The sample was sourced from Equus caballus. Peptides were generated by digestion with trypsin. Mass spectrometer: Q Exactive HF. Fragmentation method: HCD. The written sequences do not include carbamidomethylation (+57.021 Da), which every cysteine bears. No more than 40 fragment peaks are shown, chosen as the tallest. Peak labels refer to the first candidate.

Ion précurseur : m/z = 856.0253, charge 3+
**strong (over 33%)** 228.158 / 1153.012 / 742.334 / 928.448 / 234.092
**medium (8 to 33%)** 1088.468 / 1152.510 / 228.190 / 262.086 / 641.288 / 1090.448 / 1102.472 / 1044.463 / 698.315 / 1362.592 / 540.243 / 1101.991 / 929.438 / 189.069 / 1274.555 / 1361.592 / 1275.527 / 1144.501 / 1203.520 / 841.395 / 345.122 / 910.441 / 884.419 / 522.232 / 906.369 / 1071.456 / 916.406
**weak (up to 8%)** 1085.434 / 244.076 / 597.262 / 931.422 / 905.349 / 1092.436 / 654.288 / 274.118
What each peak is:
- y4, 540.243
- y5, 641.288
- y6, 742.334
- y7, 841.395
- y8, 928.448
- y9, 1088.468
- y10, 1274.555
- y11, 1361.592
- y18 2+, 1102.472
- y19 2+, 1153.012
- y20 2+, 1203.520
- b2, 262.086
- y4-H2O, 522.232
- y8-H2O, 910.441
- y9-NH3, 1071.456
- y19-NH3 2+, 1144.501
- b2-H2O, 244.076
- b3-H2O, 345.122
- a2, 234.092
- SW internal, 274.118
- y11 iso1, 1362.592
Call: CTTDGSLFWISWCSVTTSYDR with an aluminium ion in place of three protons (+23.958 Da); the site is not settled
Confidence in the match: fairly high
Also possible: none in contention
Protein match: Fibronectin type-II domain-containing protein (A0A3Q2I719) | Position in protein: 112-132